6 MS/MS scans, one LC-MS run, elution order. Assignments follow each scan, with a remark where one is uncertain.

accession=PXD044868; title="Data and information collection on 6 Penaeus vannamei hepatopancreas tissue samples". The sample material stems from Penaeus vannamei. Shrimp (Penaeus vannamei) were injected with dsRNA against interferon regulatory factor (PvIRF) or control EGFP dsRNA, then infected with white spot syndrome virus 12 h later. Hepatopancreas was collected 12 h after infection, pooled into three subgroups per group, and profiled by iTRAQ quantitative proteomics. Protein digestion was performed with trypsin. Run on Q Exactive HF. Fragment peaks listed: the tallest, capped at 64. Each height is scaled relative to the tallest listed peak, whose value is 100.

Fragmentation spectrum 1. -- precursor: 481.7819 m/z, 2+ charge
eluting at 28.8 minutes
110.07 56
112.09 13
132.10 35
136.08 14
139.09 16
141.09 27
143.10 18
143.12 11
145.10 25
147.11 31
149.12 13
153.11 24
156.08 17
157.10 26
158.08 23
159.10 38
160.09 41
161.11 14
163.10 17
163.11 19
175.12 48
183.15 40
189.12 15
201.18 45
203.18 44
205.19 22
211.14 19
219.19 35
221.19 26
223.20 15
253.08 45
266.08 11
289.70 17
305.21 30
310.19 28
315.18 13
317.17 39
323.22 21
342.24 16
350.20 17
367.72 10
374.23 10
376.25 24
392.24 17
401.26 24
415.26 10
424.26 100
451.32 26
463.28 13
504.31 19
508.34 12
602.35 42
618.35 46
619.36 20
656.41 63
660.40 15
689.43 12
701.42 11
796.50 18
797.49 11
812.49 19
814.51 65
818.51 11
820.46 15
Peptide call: no reliable match

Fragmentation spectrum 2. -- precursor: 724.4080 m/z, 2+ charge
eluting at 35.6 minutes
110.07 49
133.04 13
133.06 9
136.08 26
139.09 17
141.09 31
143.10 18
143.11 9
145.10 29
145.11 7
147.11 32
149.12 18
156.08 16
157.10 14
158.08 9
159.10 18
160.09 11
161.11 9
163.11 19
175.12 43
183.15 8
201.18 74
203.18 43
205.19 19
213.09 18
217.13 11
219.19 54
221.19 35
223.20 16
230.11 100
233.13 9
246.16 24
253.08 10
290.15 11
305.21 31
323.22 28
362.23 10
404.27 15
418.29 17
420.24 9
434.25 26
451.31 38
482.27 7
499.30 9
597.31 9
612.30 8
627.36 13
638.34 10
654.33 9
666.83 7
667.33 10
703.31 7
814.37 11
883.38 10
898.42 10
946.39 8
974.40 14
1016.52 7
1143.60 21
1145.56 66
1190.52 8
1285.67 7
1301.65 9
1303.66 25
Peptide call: [iTRAQ8plex]-GFEMEVK[iTRAQ8plex], 0.30
Peak labels: 451.31 y1; 638.34 b3; 898.42 b5; 362.23 b1

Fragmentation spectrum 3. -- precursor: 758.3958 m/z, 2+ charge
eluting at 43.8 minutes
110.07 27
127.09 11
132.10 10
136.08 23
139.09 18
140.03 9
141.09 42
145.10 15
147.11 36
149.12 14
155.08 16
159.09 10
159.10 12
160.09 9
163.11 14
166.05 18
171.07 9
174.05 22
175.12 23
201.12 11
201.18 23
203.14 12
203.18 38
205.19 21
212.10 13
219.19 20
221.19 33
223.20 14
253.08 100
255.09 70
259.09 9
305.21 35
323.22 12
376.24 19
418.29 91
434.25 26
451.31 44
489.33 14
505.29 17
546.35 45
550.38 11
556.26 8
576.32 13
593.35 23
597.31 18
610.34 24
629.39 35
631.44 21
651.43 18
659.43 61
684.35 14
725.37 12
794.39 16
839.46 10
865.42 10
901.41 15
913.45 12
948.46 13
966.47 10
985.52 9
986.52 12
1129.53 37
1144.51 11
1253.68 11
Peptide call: [iTRAQ8plex]-EYSTQTDLAAL, 0.80
Peak labels: 1129.53 b7; 434.25 b1; 136.08 imm. Y; 597.31 b2; 684.35 b3; 203.14 y2; 913.45 b5; 132.10 y1

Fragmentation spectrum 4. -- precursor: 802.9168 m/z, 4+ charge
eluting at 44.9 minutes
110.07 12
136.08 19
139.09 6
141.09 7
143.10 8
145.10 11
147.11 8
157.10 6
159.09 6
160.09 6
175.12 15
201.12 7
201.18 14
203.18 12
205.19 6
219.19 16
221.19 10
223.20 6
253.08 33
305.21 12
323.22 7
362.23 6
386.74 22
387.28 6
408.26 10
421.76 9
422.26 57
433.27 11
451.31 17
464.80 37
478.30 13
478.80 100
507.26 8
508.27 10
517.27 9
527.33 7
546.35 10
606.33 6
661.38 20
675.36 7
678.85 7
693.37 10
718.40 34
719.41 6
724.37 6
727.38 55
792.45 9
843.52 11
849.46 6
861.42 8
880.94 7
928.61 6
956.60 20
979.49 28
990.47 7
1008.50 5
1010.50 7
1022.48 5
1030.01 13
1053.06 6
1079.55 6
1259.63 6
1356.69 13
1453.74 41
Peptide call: [iTRAQ8plex]-SDVSVGTTVTPTGWGRPSDSASGISDVLR, 0.90
Peak labels: 979.49 y19++; 175.12 y1; 1030.01 y20++; 693.37 b4; 792.45 b5; 507.26 b2; 675.36 b4-H2O; 387.28 y3; 159.09 imm. W; 606.33 b3; 1079.55 y21++; 849.46 b6

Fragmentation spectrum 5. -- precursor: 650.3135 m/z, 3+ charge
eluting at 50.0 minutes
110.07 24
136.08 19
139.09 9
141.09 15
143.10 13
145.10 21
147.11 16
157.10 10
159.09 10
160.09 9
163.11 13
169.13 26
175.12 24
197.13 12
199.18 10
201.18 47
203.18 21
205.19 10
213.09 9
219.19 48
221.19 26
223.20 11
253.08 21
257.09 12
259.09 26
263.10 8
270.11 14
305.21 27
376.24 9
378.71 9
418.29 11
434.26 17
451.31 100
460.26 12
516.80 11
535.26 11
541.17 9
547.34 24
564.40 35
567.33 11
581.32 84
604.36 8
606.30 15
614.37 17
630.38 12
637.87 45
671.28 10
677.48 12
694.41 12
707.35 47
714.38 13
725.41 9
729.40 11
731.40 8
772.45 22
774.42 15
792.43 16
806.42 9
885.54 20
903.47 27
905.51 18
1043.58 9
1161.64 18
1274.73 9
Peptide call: QC[Carbamidomethyl]PDGLLFDPVTATC[Carbamidomethyl]VR, 0.90
Peak labels: 707.35 y6; 903.47 y8; 175.12 y1; 606.30 y5; 535.26 y4; 671.28 b6; 541.17 b5-NH3; 806.42 y7

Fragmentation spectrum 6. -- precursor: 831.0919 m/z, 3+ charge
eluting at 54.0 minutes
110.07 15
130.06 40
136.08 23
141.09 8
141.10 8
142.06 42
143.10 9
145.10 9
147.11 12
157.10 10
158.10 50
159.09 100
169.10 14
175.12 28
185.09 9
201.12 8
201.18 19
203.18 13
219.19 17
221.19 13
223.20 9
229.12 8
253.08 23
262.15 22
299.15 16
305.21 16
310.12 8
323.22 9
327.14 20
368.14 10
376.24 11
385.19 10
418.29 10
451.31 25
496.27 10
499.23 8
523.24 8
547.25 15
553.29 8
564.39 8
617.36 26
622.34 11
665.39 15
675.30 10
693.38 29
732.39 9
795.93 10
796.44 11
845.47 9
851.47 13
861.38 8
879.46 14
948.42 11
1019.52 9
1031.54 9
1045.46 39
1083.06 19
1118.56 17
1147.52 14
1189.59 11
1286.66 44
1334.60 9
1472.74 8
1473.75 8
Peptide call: [iTRAQ8plex]-NWPYGPWPASGEIDIVE[Methyl]SR, 0.85
Peak labels: 159.09 imm. W; 1286.66 y12; 175.12 y1; 617.36 y5; 136.08 imm. Y; 262.15 y2; 1118.56 y10; 1189.59 y11; 845.47 y7; 1031.54 y9; 732.39 y6; 1019.52 b6; 1473.75 y13 isotope; 1472.74 y13